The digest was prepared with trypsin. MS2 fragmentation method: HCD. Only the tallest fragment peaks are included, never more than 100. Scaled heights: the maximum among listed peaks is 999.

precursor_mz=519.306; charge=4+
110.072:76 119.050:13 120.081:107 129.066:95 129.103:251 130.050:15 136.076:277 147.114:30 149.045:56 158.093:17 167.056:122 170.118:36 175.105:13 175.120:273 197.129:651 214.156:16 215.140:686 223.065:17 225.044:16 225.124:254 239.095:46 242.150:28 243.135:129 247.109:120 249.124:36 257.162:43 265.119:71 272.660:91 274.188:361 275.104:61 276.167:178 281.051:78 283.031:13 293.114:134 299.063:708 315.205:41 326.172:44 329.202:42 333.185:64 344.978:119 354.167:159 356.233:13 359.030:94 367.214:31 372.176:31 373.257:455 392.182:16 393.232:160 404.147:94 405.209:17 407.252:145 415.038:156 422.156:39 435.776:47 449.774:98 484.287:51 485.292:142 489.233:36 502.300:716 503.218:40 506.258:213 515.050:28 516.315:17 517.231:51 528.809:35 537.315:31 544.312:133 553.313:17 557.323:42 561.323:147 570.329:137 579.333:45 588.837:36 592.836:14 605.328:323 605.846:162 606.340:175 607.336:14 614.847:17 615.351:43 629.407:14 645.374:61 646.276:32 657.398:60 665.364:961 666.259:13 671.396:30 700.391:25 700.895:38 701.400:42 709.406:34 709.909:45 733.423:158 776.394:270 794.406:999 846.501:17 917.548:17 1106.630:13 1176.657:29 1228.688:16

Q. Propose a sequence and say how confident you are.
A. RLHHIQIASTAIKVTETR - 99%

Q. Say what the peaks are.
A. {"imm. H": 110.072, "y(1)-NH3": 158.093, "y(1)": 175.120, "b(4) 2+": 272.660, "y(2)": 276.167, "b(5) 2+": 329.202, "y(6) 2+": 367.214, "b(6) 2+": 393.232, "y(3)": 405.209, "b(3)": 407.252, "b(7) 2+": 449.774, "b(8) 2+": 485.292, "y(4)-NH3": 489.233, "y(4)": 506.258, "precursor-NH3 4+": 515.050, "a(4)": 516.315, "b(9) 2+": 528.809, "b(4)": 544.312, "y(10) 2+": 553.313, "b(10)-H2O 2+": 570.329, "b(10) 2+": 579.333, "y(11) 2+": 588.837, "y(5)": 605.328, "b(11)-H2O 2+": 605.846, "b(11)-NH3 2+": 606.340, "b(11) 2+": 614.847, "y(12) 2+": 645.374, "b(5)": 657.398, "b(12) 2+": 671.396, "y(13)-NH3 2+": 700.895, "y(13)-NH3 2+ isotope": 701.400, "y(13) 2+": 709.406, "y(13) 2+ isotope": 709.909, "y(6)": 733.423, "y(7)": 846.501, "y(8)": 917.548, "y(11)": 1176.657, "b(11)": 1228.688}